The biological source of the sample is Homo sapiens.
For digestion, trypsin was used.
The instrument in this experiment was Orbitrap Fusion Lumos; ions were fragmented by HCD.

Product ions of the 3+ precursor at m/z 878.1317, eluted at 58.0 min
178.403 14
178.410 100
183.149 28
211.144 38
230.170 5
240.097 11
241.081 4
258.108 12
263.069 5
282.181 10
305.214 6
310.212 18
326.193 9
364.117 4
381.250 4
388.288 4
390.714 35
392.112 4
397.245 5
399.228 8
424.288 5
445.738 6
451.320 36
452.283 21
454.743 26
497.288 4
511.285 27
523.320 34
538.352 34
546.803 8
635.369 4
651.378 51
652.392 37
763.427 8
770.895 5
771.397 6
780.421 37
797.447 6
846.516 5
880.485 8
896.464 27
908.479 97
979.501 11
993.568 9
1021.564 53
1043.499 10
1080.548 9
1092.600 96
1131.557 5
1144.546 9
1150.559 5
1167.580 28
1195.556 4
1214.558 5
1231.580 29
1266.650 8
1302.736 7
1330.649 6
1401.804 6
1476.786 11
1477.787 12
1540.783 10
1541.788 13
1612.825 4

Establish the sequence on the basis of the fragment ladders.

The uncharged mass of the precursor at m/z 878.1317 (3+) is 2631.373 Da.

Stepping through the y ions from the C-terminus, beginning from water plus a proton (19.018):
y1 451.320: +432.302 = K(+304.21)
y2 538.352: +87.032 = S
y3 652.392: +114.040 = N
y5 896.464: +244.072 = a gap (could be D + E, or M(+15.99) + P, in either order)
y6 1043.499: +147.035 = M(+15.99)
y7 1144.546: +101.047 = T
y8 1231.580: +87.034 = S
y9 1330.649: +99.069 = V
y11 1540.783: +210.134 = a gap (could be L/I + P, in either order)
Final y -> MH+: 1091.60 = a gap (residues unknown)

From the N-terminus, the b series, with one proton (1.007) as its origin:
b1 452.283: +451.276 = F with the terminal +304.21
b2 523.320: +71.037 = A
b3 651.378: +128.058 = Q
b4 780.421: +129.043 = E
b5 908.479: +128.058 = Q
b6 1021.564: +113.085 = L/I
b7 1092.600: +71.036 = A
b9 1302.736: +210.136 = a gap (could be L/I + P, in either order)
b10 1401.804: +99.068 = V

What the steps support is (+304.21)-FAQEQLA[210.136 Da]VSTM(+15.99)[244.072 Da]NSK(+304.21); they leave the rest open. Leu and Ile weigh the same, so both are written L.

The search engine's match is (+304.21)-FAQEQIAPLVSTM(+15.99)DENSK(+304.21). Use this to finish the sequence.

- PL: calculated 210.137, observed 210.136
- DE: calculated 244.070, observed 244.072
Total: 2631.371 Da calculated, 2631.373 Da from the precursor.

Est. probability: 99%
Peak labels: 183.149 internal PL-CO, 211.144 internal PL, 240.097 internal QE-H2O, 258.108 internal QE, 263.069 internal M(+15.99)D, 282.181 internal IAP, 305.214 tag ion, 310.212 internal PLV, 364.117 internal TM(+15.99)D, 381.250 internal APLV, 392.112 internal M(+15.99)DE, 397.245 internal PLVS, 424.288 a1, 451.320 y1, 452.283 b1, 523.320 b2, 538.352 y2, 635.369 y3-NH3, 651.378 b3, 652.392 y3, 763.427 y4-H2O, 770.895 y11^2, 771.397 y11^2 isotope, 780.421 b4, 880.485 a5, 896.464 y5, 908.479 b5, 979.501 y6-CH4SO, 993.568 a6, 1021.564 b6, 1043.499 y6, 1080.548 y7-CH4SO, 1092.600 b7, 1144.546 y7, 1167.580 y8-CH4SO, 1214.558 y8-NH3, 1231.580 y8, 1266.650 y9-CH4SO, 1302.736 b9, 1330.649 y9, 1401.804 b10, 1476.786 y11-CH4SO, 1477.787 y11-CH4SO isotope, 1540.783 y11, 1541.788 y11 isotope